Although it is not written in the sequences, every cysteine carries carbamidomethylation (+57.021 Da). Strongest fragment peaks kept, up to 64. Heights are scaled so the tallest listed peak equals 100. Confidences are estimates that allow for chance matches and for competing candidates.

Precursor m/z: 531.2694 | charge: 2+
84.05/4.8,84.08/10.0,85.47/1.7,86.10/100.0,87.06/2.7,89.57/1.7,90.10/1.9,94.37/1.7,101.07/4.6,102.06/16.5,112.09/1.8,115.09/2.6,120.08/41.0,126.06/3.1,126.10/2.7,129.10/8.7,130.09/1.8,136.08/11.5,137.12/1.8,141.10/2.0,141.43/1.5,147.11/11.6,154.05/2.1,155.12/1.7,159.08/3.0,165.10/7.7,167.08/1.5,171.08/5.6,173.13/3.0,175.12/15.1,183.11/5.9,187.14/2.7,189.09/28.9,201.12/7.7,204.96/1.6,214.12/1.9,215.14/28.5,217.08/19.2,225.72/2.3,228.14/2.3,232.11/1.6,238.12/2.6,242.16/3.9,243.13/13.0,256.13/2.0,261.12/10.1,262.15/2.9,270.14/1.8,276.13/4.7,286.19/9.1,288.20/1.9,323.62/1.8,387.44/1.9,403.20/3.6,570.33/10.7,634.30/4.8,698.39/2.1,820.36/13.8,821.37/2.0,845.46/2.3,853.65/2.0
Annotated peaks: no ion series assigned
Proposed peptide: not identified
Measured neutral mass: 1060.524 Da

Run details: Protein digestion was performed with trypsin. Analysis was carried out on Q Exactive Plus. Multiply charged fragments may be listed at their singly charged m/z, since the data were charge-deconvoluted.